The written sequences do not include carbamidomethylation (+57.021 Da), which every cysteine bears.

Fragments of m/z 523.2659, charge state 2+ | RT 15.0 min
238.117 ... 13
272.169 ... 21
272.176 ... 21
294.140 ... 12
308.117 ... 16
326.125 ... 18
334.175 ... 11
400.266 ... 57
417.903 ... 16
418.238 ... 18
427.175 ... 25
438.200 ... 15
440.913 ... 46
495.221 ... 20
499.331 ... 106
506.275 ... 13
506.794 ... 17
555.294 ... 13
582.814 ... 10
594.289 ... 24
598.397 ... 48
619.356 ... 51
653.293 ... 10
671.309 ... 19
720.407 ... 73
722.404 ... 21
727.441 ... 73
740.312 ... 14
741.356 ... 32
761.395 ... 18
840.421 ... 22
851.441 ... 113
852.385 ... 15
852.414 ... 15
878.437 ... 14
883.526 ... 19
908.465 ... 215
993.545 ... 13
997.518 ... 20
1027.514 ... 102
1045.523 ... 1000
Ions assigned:
b3-H2O 308.12
b3 326.13
b4 427.18
y4 506.28
y5 619.36
b6-H2O 653.29
b6 671.31
y6 720.41
b7-H2O 740.31
y7 851.44
y8 908.47
prec 1045.52
Putative peptide: HGMTIMSLR
Chance of being right: 99%
Molecular formula: C43H76N14O12S2; Calculated mass: 1044.5209 Da; Share of listed intensity explained: 65%; Bonds covered: 6 of 8; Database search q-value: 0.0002; Protein match: Hydrogenase expression/formation protein HypE (Amuc_1402, B2UKV3); Protein's organism: Akkermansia muciniphila; Order not fixed by the main ion series: S7-R9

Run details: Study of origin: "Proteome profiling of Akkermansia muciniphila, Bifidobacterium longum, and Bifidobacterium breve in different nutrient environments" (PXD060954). Sample source (organism): Akkermansia muciniphila ATCC BAA-835. Conditions of this sample: strain: ATCC BAA-835; treatment: monoculture; medium: BHI base medium; material: cell pellet; time: 24 h. The sample was digested using trypsin. Acquired on timsTOF Pro.